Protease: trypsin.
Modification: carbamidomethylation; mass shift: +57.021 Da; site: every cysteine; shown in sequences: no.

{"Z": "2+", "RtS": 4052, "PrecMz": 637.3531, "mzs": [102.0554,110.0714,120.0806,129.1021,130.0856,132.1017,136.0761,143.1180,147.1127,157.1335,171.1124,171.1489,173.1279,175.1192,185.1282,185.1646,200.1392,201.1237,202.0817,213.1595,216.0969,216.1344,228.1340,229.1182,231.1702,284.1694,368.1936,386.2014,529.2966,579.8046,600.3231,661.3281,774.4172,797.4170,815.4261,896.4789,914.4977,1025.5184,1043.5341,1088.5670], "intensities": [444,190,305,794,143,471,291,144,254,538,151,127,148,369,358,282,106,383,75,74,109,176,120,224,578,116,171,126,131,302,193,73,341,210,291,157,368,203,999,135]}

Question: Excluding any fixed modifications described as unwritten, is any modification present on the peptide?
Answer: No.

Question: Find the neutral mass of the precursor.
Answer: 1272.692 Da, where the mass equals 2 times (m/z − 1.00728).

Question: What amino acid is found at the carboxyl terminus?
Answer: Leucine or isoleucine, L/I.

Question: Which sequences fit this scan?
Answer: SKIEAAGGTVEVI (very high)

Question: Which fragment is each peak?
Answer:
m/z 102.06: Imm-E
m/z 132.10: y1
m/z 213.16: y2-H2O
m/z 216.10: internal-GGT
m/z 216.13: b2
m/z 231.17: y2
m/z 529.30: b5
m/z 797.42: b9-H2O
m/z 815.43: b9
m/z 896.48: b10-H2O
m/z 914.50: b10
m/z 1025.52: b11-H2O
m/z 1043.53: b11
Likely co-fragmented peptide: ALNSIIDVYHK (2+), giving y1 147.11, b2 185.13, y2 284.17, b4 386.20, y5 661.33, y6 774.42, y9 1088.57